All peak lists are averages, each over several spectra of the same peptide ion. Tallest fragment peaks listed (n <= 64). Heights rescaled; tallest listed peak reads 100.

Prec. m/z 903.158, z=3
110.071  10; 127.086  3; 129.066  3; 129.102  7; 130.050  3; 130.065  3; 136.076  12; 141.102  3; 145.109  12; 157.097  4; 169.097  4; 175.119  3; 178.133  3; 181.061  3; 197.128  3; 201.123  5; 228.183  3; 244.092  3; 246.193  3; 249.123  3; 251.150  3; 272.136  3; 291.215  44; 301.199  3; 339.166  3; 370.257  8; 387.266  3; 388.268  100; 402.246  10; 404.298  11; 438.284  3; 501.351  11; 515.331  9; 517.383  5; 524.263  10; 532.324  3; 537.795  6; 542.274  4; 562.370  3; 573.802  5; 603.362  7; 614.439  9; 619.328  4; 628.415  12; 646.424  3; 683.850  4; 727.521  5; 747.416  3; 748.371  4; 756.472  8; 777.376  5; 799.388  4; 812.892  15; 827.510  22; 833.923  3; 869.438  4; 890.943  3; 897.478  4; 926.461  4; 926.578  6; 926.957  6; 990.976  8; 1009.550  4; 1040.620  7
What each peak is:
mz,ion
291.22,y1
388.27,y2
501.35,y3
614.44,y4
727.52,y5
542.27,b3
537.80,b6++
619.33,b7++
683.85,b8++
748.37,b9++
812.89,b10++
869.44,b11++
926.46,b12++
990.98,b13++
370.26,y2-H2O
524.26,b3-H2O
897.48,precursor-NH3+++
244.09,internal NE
136.08,imm Y
145.11,cleaved tag
926.96,b12++ 13C
Best match: [+144.1021]-YFSPYK[+144.1021]YEEELNEILLPK[+144.1021]
P(correct): 0.99
Formula: C121[13C]9H195N24[15N]3O35
Calculated monoisotopic mass: 2706.4522 Da
Share of listed intensity explained: 56%
Stretches of unproven order: Y1-S3, P4-K6

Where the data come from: The sample derives from Plasmodium falciparum. How were the ions fragmented? By HCD.